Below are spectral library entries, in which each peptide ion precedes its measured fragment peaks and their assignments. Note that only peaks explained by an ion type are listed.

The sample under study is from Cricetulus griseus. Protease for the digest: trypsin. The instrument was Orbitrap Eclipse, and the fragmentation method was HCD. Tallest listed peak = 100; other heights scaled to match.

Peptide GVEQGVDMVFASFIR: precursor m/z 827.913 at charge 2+
157.096 19 b2
240.098 25 internal-EQ-H2O
258.108 13 internal-EQ
286.144 12 b3
435.268 11 y3
522.300 12 y4
593.338 12 y5
676.847 11 y12-NH3++
740.412 63 y6
839.473 26 y7
970.517 47 y8
1085.545 100 y9
1184.620 20 y10
1241.636 84 y11
1369.675 18 y12
P(correct): 99%

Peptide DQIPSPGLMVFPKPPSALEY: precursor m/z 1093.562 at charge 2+
185.091 10 internal-PS
216.098 4 a2
227.066 9 b2-NH3
244.092 100 b2
268.164 9 internal-PGL
293.113 6 y2-H2O
339.168 8 b3-H2O
357.176 21 b3
399.208 11 internal-PGLM
452.249 12 internal-PSPGL
454.221 5 b4
498.274 12 internal-PGLMV
583.292 14 internal-PSPGLM
776.383 40 y7
823.421 26 y15++
906.474 6 y17-H2O++
915.475 22 y17++
915.980 40 y17++ iso1
972.029 6 y18++
1001.524 46 y9
1148.594 41 y10
1247.669 15 y11
1378.711 17 y12
1379.703 19 y12 iso1
1491.762 6 y13
1645.858 23 y15
1829.940 32 y17
1830.945 42 y17 iso1
P(correct): 99%

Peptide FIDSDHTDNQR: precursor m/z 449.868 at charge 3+
175.119 22 y1
233.164 50 a2
376.677 16 y6-H2O++
385.681 29 y6++
417.217 14 y3
477.702 11 y8-H2O++
486.711 17 y8++
532.247 14 y4
535.217 28 y9-H2O++
544.221 100 y9++
633.295 34 y5
770.355 12 y6
P(correct): 99%